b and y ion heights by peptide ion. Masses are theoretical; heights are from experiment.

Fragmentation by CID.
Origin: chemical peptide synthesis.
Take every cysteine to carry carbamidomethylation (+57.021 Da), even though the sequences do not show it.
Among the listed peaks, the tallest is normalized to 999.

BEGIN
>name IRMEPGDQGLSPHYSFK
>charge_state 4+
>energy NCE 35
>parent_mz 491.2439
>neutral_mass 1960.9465
• 147.113 = 14 <y(1)>
• 191.110 = 9 <y(3) 2+>
• 201.120 = 30 <b(3) 2+>
• 260.134 = 6 <y(6) 3+>
• 265.641 = 95 <b(4) 2+>
• 270.192 = 172 <b(2)>
• 289.145 = 10 <y(7) 3+>
• 294.181 = 14 <y(2)>
• 314.168 = 113 <b(5) 2+>
• 341.171 = 50 <y(5) 2+>
• 342.679 = 224 <b(6) 2+>
• 381.213 = 36 <y(3)>
• 388.533 = 254 <y(10) 3+>
• 389.698 = 168 <y(6) 2+>
• 400.192 = 701 <b(7) 2+>
• 401.233 = 97 <b(3)>
• 426.875 = 261 <y(11) 3+>
• 433.214 = 353 <y(7) 2+>
• 464.221 = 755 <b(8) 2+>
• 473.566 = 488 <b(13) 3+>
• 478.233 = 999 <y(13) 3+>
• 492.732 = 2 <b(9) 2+>
• 518.267 = 925 <y(9) 2+>
• 521.248 = 19 <y(14) 3+>
• 527.921 = 27 <b(14) 3+>
• 530.276 = 536 <b(4)>
• 544.277 = 39 <y(4)>
• 549.274 = 99 <b(10) 2+>
• 556.931 = 39 <b(15) 3+>
• 582.296 = 482 <y(10) 2+>
• 605.954 = 102 <b(16) 3+>
• 627.328 = 46 <b(5)>
• 639.809 = 278 <y(11) 2+>
• 641.316 = 49 <b(12) 2+>
• 668.320 = 153 <y(12) 2+>
• 681.336 = 9 <y(5)>
• 684.350 = 131 <b(6)>
• 716.846 = 166 <y(13) 2+>
• 778.388 = 65 <y(6)>
• 781.368 = 22 <y(14) 2+>
• 799.377 = 110 <b(7)>
• 865.420 = 16 <y(7)>
• 927.435 = 3 <b(8)>
• 984.457 = 8 <b(9)>
• 1035.526 = 6 <y(9)>
• 1097.541 = 1 <b(10)>
END

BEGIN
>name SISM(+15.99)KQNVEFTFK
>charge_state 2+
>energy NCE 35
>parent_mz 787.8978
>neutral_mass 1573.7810
• 288.155 = 28 <b(3)>
• 294.181 = 137 <y(2)>
• 346.176 = 7 <b(6) 2+>
• 395.229 = 140 <y(3)>
• 403.197 = 5 <b(7) 2+>
• 435.191 = 30 <b(4)>
• 517.253 = 33 <b(9) 2+>
• 542.297 = 318 <y(4)>
• 563.286 = 67 <b(5)>
• 590.787 = 15 <b(10) 2+>
• 641.311 = 132 <b(11) 2+>
• 644.324 = 149 <y(10) 2+>
• 671.340 = 294 <y(5)>
• 687.840 = 999 <y(11) 2+>
• 691.344 = 128 <b(6)>
• 714.845 = 39 <b(12) 2+>
• 744.382 = 169 <y(12) 2+>
• 770.408 = 717 <y(6)>
• 805.387 = 37 <b(7)>
• 884.451 = 279 <y(7)>
• 904.456 = 112 <b(8)>
• 1012.510 = 423 <y(8)>
• 1033.498 = 127 <b(9)>
• 1140.605 = 187 <y(9)>
• 1180.567 = 85 <b(10)>
• 1281.614 = 73 <b(11)>
• 1287.640 = 20 <y(10)>
• 1374.672 = 64 <y(11)>
• 1428.683 = 45 <b(12)>
END

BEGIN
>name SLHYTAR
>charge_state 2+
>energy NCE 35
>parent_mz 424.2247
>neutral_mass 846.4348
• 175.119 = 10 <y(1)>
• 201.123 = 22 <b(2)>
• 246.156 = 12 <y(2)>
• 251.126 = 2 <b(4) 2+>
• 324.167 = 999 <y(5) 2+>
• 338.182 = 106 <b(3)>
• 347.204 = 66 <y(3)>
• 380.709 = 31 <y(6) 2+>
• 501.246 = 20 <b(4)>
• 510.267 = 265 <y(4)>
• 602.293 = 7 <b(5)>
• 647.326 = 120 <y(5)>
• 673.330 = 5 <b(6)>
• 760.410 = 1 <y(6)>
END

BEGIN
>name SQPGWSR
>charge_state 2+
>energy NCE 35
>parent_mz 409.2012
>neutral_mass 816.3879
• 175.119 = 7 <y(1)>
• 216.098 = 451 <b(2)>
• 262.151 = 9 <y(2)>
• 301.656 = 82 <y(5) 2+>
• 313.151 = 4 <b(3)>
• 365.685 = 1 <y(6) 2+>
• 370.172 = 4 <b(4)>
• 448.230 = 5 <y(3)>
• 505.252 = 6 <y(4)>
• 556.251 = 8 <b(5)>
• 602.305 = 999 <y(5)>
• 643.283 = 7 <b(6)>
• 730.363 = 1 <y(6)>
END

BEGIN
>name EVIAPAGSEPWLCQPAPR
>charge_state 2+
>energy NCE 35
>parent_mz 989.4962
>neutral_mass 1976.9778
• 342.202 = 21 <b(3)>
• 343.209 = 9 <y(3)>
• 413.239 = 44 <b(4)>
• 440.262 = 71 <y(4)>
• 510.292 = 6 <b(5)>
• 568.320 = 48 <y(5)>
• 581.329 = 14 <b(6)>
• 627.308 = 5 <y(10) 2+>
• 638.351 = 22 <b(7)>
• 699.335 = 9 <y(12) 2+>
• 725.383 = 39 <b(8)>
• 728.351 = 150 <y(6)>
• 734.854 = 10 <y(13) 2+>
• 783.380 = 999 <y(14) 2+>
• 818.899 = 559 <y(15) 2+>
• 841.435 = 60 <y(7)>
• 854.425 = 183 <b(9)>
• 875.441 = 105 <y(16) 2+>
• 951.478 = 9 <b(10)>
• 1027.514 = 13 <y(8)>
• 1124.567 = 470 <y(9)>
• 1137.557 = 24 <b(11)>
• 1250.642 = 45 <b(12)>
• 1253.609 = 84 <y(10)>
• 1340.642 = 64 <y(11)>
• 1397.663 = 104 <y(12)>
• 1410.672 = 34 <b(13)>
• 1468.700 = 28 <y(13)>
• 1538.731 = 54 <b(14)>
• 1565.753 = 287 <y(14)>
• 1635.784 = 1 <b(15)>
• 1636.790 = 28 <y(15)>
• 1706.821 = 24 <b(16)>
• 1749.874 = 1 <y(16)>
• 1803.873 = 2 <b(17)>
• 1848.943 = 1 <y(17)>
END

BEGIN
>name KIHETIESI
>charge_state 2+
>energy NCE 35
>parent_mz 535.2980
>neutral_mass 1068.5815
• 219.134 = 279 <y(2)>
• 242.186 = 39 <b(2)>
• 254.648 = 13 <b(4) 2+>
• 305.171 = 58 <b(5) 2+>
• 348.177 = 99 <y(3)>
• 379.245 = 207 <b(3)>
• 426.235 = 371 <b(7) 2+>
• 461.261 = 377 <y(4)>
• 469.751 = 999 <b(8) 2+>
• 471.251 = 203 <y(8) 2+>
• 508.288 = 269 <b(4)>
• 562.308 = 43 <y(5)>
• 609.336 = 49 <b(5)>
• 691.351 = 134 <y(6)>
• 722.420 = 296 <b(6)>
• 828.410 = 87 <y(7)>
• 851.462 = 464 <b(7)>
• 938.494 = 157 <b(8)>
• 941.494 = 57 <y(8)>
END

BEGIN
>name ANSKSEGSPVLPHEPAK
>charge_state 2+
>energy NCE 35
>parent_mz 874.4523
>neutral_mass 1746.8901
• 273.119 = 8 <b(3)>
• 315.203 = 165 <y(3)>
• 381.175 = 5 <b(8) 2+>
• 401.214 = 21 <b(4)>
• 429.701 = 3 <b(9) 2+>
• 444.245 = 37 <y(4)>
• 479.235 = 2 <b(10) 2+>
• 488.246 = 40 <b(5)>
• 494.285 = 4 <y(9) 2+>
• 566.311 = 6 <y(11) 2+>
• 581.304 = 55 <y(5)>
• 584.304 = 3 <b(12) 2+>
• 617.289 = 104 <b(6)>
• 630.833 = 5 <y(12) 2+>
• 674.310 = 72 <b(7)>
• 674.349 = 72 <y(13) 2+>
• 678.357 = 999 <y(6)>
• 717.355 = 55 <b(14) 2+>
• 738.396 = 100 <y(14) 2+>
• 761.342 = 173 <b(8)>
• 765.881 = 14 <b(15) 2+>
• 781.912 = 219 <y(15) 2+>
• 791.441 = 237 <y(7)>
• 801.400 = 141 <b(16) 2+>
• 838.934 = 24 <y(16) 2+>
• 858.395 = 18 <b(9)>
• 890.509 = 21 <y(8)>
• 957.464 = 105 <b(10)>
• 987.562 = 706 <y(9)>
• 1070.548 = 621 <b(11)>
• 1074.594 = 129 <y(10)>
• 1131.616 = 378 <y(11)>
• 1167.600 = 15 <b(12)>
• 1260.658 = 137 <y(12)>
• 1304.659 = 81 <b(13)>
• 1347.690 = 363 <y(13)>
• 1433.702 = 373 <b(14)>
• 1475.785 = 3 <y(14)>
• 1562.817 = 5 <y(15)>
• 1601.792 = 2 <b(16)>
END

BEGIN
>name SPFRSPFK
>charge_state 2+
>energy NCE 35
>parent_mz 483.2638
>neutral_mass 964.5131
• 147.113 = 98 <y(1)>
• 185.092 = 48 <b(2)>
• 244.634 = 6 <b(4) 2+>
• 288.150 = 16 <b(5) 2+>
• 294.181 = 58 <y(2)>
• 317.687 = 15 <y(5) 2+>
• 332.160 = 35 <b(3)>
• 391.221 = 277 <y(6) 2+>
• 391.234 = 277 <y(3)>
• 410.211 = 69 <b(7) 2+>
• 439.748 = 420 <y(7) 2+>
• 478.266 = 73 <y(4)>
• 488.262 = 40 <b(4)>
• 575.294 = 145 <b(5)>
• 634.367 = 99 <y(5)>
• 672.346 = 45 <b(6)>
• 781.436 = 235 <y(6)>
• 819.415 = 999 <b(7)>
• 878.488 = 18 <y(7)>
END

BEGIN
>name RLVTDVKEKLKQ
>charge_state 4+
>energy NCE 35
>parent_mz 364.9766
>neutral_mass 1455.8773
• 138.089 = 2 <y(2) 2+>
• 147.076 = 27 <y(1)>
• 172.788 = 3 <y(4) 3+>
• 185.134 = 10 <b(3) 2+>
• 194.631 = 20 <y(3) 2+>
• 235.658 = 11 <b(4) 2+>
• 258.501 = 12 <y(6) 3+>
• 258.679 = 12 <y(4) 2+>
• 270.192 = 183 <b(2)>
• 271.504 = 29 <b(7) 3+>
• 275.171 = 10 <y(2)>
• 291.524 = 999 <y(7) 3+>
• 314.519 = 24 <b(8) 3+>
• 323.200 = 11 <y(5) 2+>
• 329.866 = 34 <y(8) 3+>
• 369.261 = 112 <b(3)>
• 387.248 = 110 <y(6) 2+>
• 388.255 = 21 <y(3)>
• 394.912 = 3 <b(10) 3+>
• 396.571 = 9 <y(10) 3+>
• 406.753 = 1 <b(7) 2+>
• 434.266 = 5 <y(11) 3+>
• 436.782 = 205 <y(7) 2+>
• 437.610 = 94 <b(11) 3+>
• 470.309 = 14 <b(4)>
• 471.274 = 27 <b(8) 2+>
• 494.295 = 392 <y(8) 2+>
• 516.350 = 5 <y(4)>
• 544.819 = 223 <y(9) 2+>
• 585.336 = 201 <b(5)>
• 591.864 = 3 <b(10) 2+>
• 594.353 = 4 <y(10) 2+>
• 645.393 = 9 <y(5)>
• 650.895 = 1 <y(11) 2+>
• 684.404 = 3 <b(6)>
• 773.488 = 4 <y(6)>
• 812.499 = 1 <b(7)>
• 872.556 = 1 <y(7)>
END

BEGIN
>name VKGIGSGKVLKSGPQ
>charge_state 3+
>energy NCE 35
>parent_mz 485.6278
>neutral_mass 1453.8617
• 143.100 = 1 <b(3) 2+>
• 147.076 = 8 <y(1)>
• 228.152 = 65 <b(5) 2+>
• 228.171 = 65 <b(2)>
• 244.129 = 14 <y(2)>
• 285.192 = 4 <b(3)>
• 300.179 = 1 <b(7) 2+>
• 301.151 = 3 <y(3)>
• 315.184 = 5 <y(6) 2+>
• 364.227 = 52 <b(8) 2+>
• 364.719 = 52 <y(7) 2+>
• 388.183 = 12 <y(4)>
• 398.276 = 15 <b(4)>
• 413.761 = 59 <b(9) 2+>
• 428.766 = 10 <y(8) 2+>
• 455.298 = 6 <b(5)>
• 457.277 = 19 <y(9) 2+>
• 470.303 = 59 <b(10) 2+>
• 516.278 = 54 <y(5)>
• 529.304 = 54 <y(11) 2+>
• 534.350 = 16 <b(11) 2+>
• 542.330 = 10 <b(6)>
• 577.866 = 6 <b(12) 2+>
• 585.846 = 41 <y(12) 2+>
• 599.351 = 34 <b(7)>
• 606.377 = 38 <b(13) 2+>
• 614.356 = 999 <y(13) 2+>
• 629.362 = 118 <y(6)>
• 654.904 = 40 <b(14) 2+>
• 678.404 = 177 <y(14) 2+>
• 727.446 = 48 <b(8)>
• 728.430 = 86 <y(7)>
• 826.515 = 1 <b(9)>
• 856.525 = 2 <y(8)>
• 913.547 = 3 <y(9)>
• 939.599 = 3 <b(10)>
• 1000.579 = 1 <y(10)>
• 1057.600 = 1 <y(11)>
END

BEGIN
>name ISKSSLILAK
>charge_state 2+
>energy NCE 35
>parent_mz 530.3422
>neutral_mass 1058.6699
• 201.123 = 49 <b(2)>
• 218.150 = 57 <y(2)>
• 252.145 = 1 <b(5) 2+>
• 279.205 = 1 <y(5) 2+>
• 329.218 = 57 <b(3)>
• 331.234 = 88 <y(3)>
• 365.229 = 2 <b(7) 2+>
• 366.237 = 2 <y(7) 2+>
• 416.250 = 68 <b(4)>
• 421.771 = 200 <b(8) 2+>
• 430.284 = 827 <y(8) 2+>
• 444.318 = 49 <y(4)>
• 457.289 = 12 <b(9) 2+>
• 473.800 = 919 <y(9) 2+>
• 503.282 = 26 <b(5)>
• 557.402 = 38 <y(5)>
• 616.366 = 46 <b(6)>
• 644.434 = 212 <y(6)>
• 729.451 = 105 <b(7)>
• 731.466 = 999 <y(7)>
• 842.535 = 105 <b(8)>
• 859.561 = 268 <y(8)>
• 913.572 = 118 <b(9)>
• 946.593 = 148 <y(9)>
END

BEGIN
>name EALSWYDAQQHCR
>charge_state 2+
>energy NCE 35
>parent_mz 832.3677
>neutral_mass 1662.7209
• 314.171 = 15 <b(3)>
• 335.150 = 155 <y(2)>
• 400.185 = 4 <y(6) 2+>
• 401.203 = 40 <b(4)>
• 457.698 = 32 <y(7) 2+>
• 472.209 = 301 <y(3)>
• 539.230 = 72 <y(8) 2+>
• 587.282 = 40 <b(5)>
• 600.267 = 323 <y(4)>
• 632.270 = 328 <y(9) 2+>
• 665.297 = 14 <b(11) 2+>
• 675.786 = 494 <y(10) 2+>
• 728.326 = 296 <y(5)>
• 732.328 = 437 <y(11) 2+>
• 745.312 = 5 <b(12) 2+>
• 750.346 = 22 <b(6)>
• 767.846 = 218 <y(12) 2+>
• 799.363 = 766 <y(6)>
• 865.373 = 82 <b(7)>
• 914.390 = 687 <y(7)>
• 936.410 = 22 <b(8)>
• 1064.468 = 36 <b(9)>
• 1077.453 = 999 <y(8)>
• 1192.527 = 66 <b(10)>
• 1263.532 = 256 <y(9)>
• 1329.586 = 149 <b(11)>
• 1350.564 = 214 <y(10)>
• 1463.648 = 6 <y(11)>
• 1489.616 = 73 <b(12)>
END